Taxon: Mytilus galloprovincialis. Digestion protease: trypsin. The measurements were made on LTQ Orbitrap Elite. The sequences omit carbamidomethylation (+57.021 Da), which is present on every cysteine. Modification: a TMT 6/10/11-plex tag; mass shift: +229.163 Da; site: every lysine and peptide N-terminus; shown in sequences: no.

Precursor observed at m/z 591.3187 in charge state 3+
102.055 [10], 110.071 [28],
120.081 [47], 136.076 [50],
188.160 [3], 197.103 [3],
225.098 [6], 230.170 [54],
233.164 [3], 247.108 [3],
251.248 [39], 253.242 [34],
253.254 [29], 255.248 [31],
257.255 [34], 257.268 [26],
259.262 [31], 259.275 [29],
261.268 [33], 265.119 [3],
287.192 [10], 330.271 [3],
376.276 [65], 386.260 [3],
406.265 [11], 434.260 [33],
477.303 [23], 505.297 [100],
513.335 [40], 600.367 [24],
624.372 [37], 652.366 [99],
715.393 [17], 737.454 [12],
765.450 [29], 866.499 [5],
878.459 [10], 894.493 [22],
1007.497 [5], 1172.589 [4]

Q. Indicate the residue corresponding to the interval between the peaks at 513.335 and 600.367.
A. The two peaks differ by 87.032; this matches serine (S), residue mass 87.032.

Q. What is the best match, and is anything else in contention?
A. GFAFLEYDSHK
P(correct): 99%

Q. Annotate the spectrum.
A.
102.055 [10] [imm(E)], 110.071 [28] [imm(H)],
120.081 [47] [imm(F)], 136.076 [50] [imm(Y)],
188.160 [3] [unassigned], 197.103 [3] [internal SH-28],
225.098 [6] [internal SH], 230.170 [54] [whole tag],
233.164 [3] [unassigned], 247.108 [3] [unassigned],
251.248 [39] [unassigned], 253.242 [34] [unassigned],
253.254 [29] [unassigned], 255.248 [31] [unassigned],
257.255 [34] [unassigned], 257.268 [26] [unassigned],
259.262 [31] [unassigned], 259.275 [29] [unassigned],
261.268 [33] [unassigned], 265.119 [3] [unassigned],
287.192 [10] [b1], 330.271 [3] [unassigned],
376.276 [65] [y1], 386.260 [3] [unassigned],
406.265 [11] [a2], 434.260 [33] [b2],
477.303 [23] [a3], 505.297 [100] [b3],
513.335 [40] [y2], 600.367 [24] [y3],
624.372 [37] [a4], 652.366 [99] [b4],
715.393 [17] [y4], 737.454 [12] [a5],
765.450 [29] [b5], 866.499 [5] [a6],
878.459 [10] [y5], 894.493 [22] [b6],
1007.497 [5] [y6], 1172.589 [4] [b8]

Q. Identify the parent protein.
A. Heterogeneous nuclear ribonucleoprotein R (MGAL_10B033442, A0A8B6EPK5), residues 283 to 293.

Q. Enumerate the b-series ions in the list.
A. b1, b2, b3, b4, b5, b6 and b8.

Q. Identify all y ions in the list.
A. y1, y2, y3, y4, y5 and y6.

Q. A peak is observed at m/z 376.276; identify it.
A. m/z 376.276 represents y1, namely the last residue (K), charge 1+.